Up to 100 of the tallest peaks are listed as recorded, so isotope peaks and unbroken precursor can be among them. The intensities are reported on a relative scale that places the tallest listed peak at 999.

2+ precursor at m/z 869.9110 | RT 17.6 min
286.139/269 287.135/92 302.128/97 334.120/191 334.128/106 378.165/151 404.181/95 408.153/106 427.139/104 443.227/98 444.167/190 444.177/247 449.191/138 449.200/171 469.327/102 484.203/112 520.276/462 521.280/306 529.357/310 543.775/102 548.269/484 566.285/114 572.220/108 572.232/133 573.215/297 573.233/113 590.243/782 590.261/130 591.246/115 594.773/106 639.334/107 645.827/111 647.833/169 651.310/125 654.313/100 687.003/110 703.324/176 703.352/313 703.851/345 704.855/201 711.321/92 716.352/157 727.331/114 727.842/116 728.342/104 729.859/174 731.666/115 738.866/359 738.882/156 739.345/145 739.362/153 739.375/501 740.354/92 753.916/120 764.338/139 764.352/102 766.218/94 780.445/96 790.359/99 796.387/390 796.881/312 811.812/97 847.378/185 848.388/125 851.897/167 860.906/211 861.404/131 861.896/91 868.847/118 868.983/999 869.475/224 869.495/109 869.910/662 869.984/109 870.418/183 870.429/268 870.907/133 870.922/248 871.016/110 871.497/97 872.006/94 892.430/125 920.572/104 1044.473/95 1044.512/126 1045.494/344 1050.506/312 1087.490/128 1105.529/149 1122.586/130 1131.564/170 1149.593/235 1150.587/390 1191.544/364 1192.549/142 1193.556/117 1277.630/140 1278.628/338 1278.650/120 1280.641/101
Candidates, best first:
1) DGIYVSEKGTVQQADE | 0.99
Modifications: none
Molecular formula: C73H115N19O30
Theoretical neutral mass: 1737.8057 Da
Precursor error: +1.0 ppm
Intensity explained: 47%
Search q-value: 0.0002
Precursor neutral mass: 1737.807 Da
Fragment ions: 286.139 [b(3)]; 334.128 [y(3)]; 444.177 [y(4)-H2O]; 449.200 [b(4)]; 520.276 [a(5)]; 521.280 [a(5) isotope]; 548.269 [b(5)]; 566.285 [b(11)-H2O++]; 572.232 [y(5)-H2O]; 573.215 [y(5)-NH3]; 590.243 [y(5)]; 591.246 [y(5) isotope]; 639.334 [b(12)++]; 703.352 [b(13)++]; 703.851 [b(13)++ isotope]; 727.331 [y(13)++]; 729.859 [b(14)-H2O++]; 738.866 [b(14)++]; 739.362 [b(14)++ isotope]; 764.352 [b(7)]; 790.359 [y(7)]; 796.387 [b(15)++]; 847.378 [y(8)]; 848.388 [y(8) isotope]; 860.906 [parent-H2O++]; 861.404 [parent-H2O++ isotope]; 869.910 [parent++]; 870.418 [parent++ isotope]; 870.922 [parent++ 2nd isotope]; 892.430 [b(8)]; 1050.506 [b(10)]; 1087.490 [y(10)-NH3]; 1131.564 [b(11)-H2O]; 1149.593 [b(11)]; 1191.544 [y(11)]; 1192.549 [y(11) isotope]; 1193.556 [y(11) 2nd isotope]; 1277.630 [b(12)]

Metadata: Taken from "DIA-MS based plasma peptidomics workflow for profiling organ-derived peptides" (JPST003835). This one is from Mus musculus. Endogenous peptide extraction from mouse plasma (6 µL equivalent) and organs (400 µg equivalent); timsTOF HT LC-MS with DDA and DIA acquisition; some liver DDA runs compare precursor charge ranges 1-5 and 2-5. Recorded for this sample: material: liver; extract: endogenous peptide extract. Prep note: protease digestion skipped. Data acquired on timsTOF HT.